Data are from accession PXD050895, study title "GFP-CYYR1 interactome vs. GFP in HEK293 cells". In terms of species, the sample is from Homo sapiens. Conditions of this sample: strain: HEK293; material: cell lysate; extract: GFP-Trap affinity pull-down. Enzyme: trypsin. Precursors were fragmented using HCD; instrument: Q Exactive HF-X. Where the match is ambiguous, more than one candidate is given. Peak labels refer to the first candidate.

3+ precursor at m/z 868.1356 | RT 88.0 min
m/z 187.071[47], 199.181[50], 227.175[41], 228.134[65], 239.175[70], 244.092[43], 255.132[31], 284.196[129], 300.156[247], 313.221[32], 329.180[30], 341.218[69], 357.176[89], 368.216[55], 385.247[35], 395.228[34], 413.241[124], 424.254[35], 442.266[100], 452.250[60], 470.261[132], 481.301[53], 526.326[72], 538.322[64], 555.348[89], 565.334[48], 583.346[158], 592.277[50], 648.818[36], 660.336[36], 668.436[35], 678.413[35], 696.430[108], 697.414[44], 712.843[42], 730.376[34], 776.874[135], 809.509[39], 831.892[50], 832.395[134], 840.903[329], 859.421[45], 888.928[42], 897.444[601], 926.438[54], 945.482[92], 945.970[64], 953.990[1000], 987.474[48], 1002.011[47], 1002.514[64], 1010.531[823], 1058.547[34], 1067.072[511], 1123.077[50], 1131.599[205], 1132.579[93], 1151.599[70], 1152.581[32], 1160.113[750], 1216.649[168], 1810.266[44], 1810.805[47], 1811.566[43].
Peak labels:
y5	660.336
y7 +HE	926.438
y9++ +QE	592.277
y10++ +I	648.818
y11++ +Q	712.843
y12++ +Q	776.874
y13++ +Q	840.903
y14++ +L	897.444
y15++ +L	953.990
y16++ +I	1010.531
y17++ +L	1067.072
y18++ +E	1131.599
y19++ +G	1160.113
y20++ +L	1216.649
b3 +GLL	284.196
b4 +G	341.218
b5 +E	470.261
b6 +L	583.346
b7 +I	696.430
b8 +L	809.509
y13-H2O++	831.892
y13-NH3++	832.395
y14-NH3++	888.928
y15-NH3++	945.482
y16-NH3++	1002.011
y17-NH3++	1058.547
y18-NH3++	1123.077
y19-NH3++	1151.599
b5-H2O	452.250
b6-H2O	565.334
b7-H2O	678.413
a4	313.221
a5	442.266
a6	555.348
a7	668.436
internal GE	187.071
internal LL-CO	199.181
internal LL	227.175
internal LGE	300.156
internal LLGE	413.241
y16-NH3++ isotope	1002.514
Match: GLLGELILLQQQIQEHEEEARR
P(correct): 99%
Also possible: none
Calculated monoisotopic mass: 2601.3875 Da
Precursor mass error: -1.0 ppm
Backbone bonds with an ion: 14 of 21
Neutral mass: 2601.385 Da
Residues whose order the peaks leave open: G1-L2, Q14-E15, H16-E17, E18-R22